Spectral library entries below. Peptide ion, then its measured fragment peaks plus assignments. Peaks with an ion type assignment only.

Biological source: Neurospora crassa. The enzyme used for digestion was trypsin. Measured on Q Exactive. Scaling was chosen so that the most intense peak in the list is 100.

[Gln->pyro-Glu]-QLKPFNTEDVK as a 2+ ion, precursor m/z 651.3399
102.056 3 E immonium
120.081 13 F immonium
129.103 100 y1-H2O
130.087 14 y1-NH3
147.113 21 y1
197.130 4 a2
228.172 2 y2-H2O
246.182 19 y2
346.125 3 internal TED
353.219 2 b3
359.173 7 internal PFN
361.210 2 y3
450.272 2 b4
460.165 3 internal NTED
490.254 2 y4
589.261 3 internal PFNTE
591.295 4 y5
597.341 2 b5
704.290 13 internal PFNTED
705.350 4 y6
852.415 5 y7
931.458 2 y8-H2O
949.465 21 y8
1056.510 5 b9
Estimated probability: 99%

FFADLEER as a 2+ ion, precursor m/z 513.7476
102.055 2 E immonium
120.081 100 F immonium
158.093 4 y1-NH3
175.119 16 y1
215.140 2 internal LE-CO
243.135 2 internal LE
267.150 24 a2
287.135 3 y2-NH3
295.145 5 b2
304.162 13 y2
334.140 2 internal FAD
433.205 2 y3
546.290 20 y4
661.316 8 y5
732.353 25 y6
879.419 7 y7
Estimated probability: 99%

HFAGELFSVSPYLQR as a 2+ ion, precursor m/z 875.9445
101.072 8 Q immonium
110.072 100 H immonium
120.081 16 F immonium
136.076 10 Y immonium
175.120 22 y1
185.093 6 internal SP
257.140 58 a2
258.109 4 internal AGE
285.135 69 b2
338.162 34 b3-H2O
356.171 5 b3
542.236 9 b5
627.325 5 a6
655.323 6 b6
659.351 6 y5-NH3
676.380 11 y5
763.411 12 y6
862.482 6 y7
949.516 15 y8
1096.578 19 y9
1209.662 15 y10
1395.724 11 y12
1466.765 27 y13
1613.820 6 y14
Estimated probability: 99%

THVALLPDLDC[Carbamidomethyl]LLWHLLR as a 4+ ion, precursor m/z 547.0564
110.072 77 H immonium
133.043 7 C(cam) immonium
159.092 41 W immonium
175.119 63 y1
185.093 31 internal PD-CO
201.124 20 internal DL-CO
213.087 67 internal PD
229.119 10 internal DL
239.114 71 b2
246.128 12 internal C[Carbamidomethyl]L-CO
274.122 11 internal C[Carbamidomethyl]L
276.066 14 internal DC[Carbamidomethyl]
288.204 34 y2
326.173 8 internal LPD
338.183 67 b3
387.209 9 internal C[Carbamidomethyl]LL
389.151 26 internal LDC[Carbamidomethyl]
401.285 41 y3
409.221 73 b4
437.231 7 internal LWH
441.198 25 internal PDLD
494.308 12 a5
502.234 7 internal LDC[Carbamidomethyl]L
504.295 8 b5-H2O
522.305 98 b5
538.347 62 y4
635.387 14 b6
669.871 7 y10^2
724.427 100 y5
837.512 61 y6
950.585 24 y7
1110.624 10 y8
1111.620 10 y8 isotope
1225.640 26 y9
Estimated probability: 99%

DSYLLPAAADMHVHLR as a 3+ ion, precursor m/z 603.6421
104.054 11 M immonium
110.072 21 H immonium
115.087 4 internal AA-CO
136.076 100 Y immonium
141.103 17 internal PA-CO
143.082 5 internal AA
169.098 19 internal PA
175.072 6 a2
175.119 30 y1
203.067 5 b2
223.156 6 internal HL-CO
240.135 17 internal PAA
249.160 9 internal YL-CO
251.150 7 internal HL
277.155 4 internal YL
288.203 8 y2
311.172 5 internal PAAA
348.120 26 b3-H2O
366.130 13 b3
425.263 15 y3
426.197 7 internal PAAAD
479.213 4 b4
524.332 12 y4
525.269 9 y9^2
560.790 6 y10^2
609.316 13 y11^2
661.395 12 y5
792.432 16 y6
907.460 12 y7
978.496 13 y8
1049.530 12 y9
1120.571 8 y10
1217.620 4 y11
Estimated probability: 99%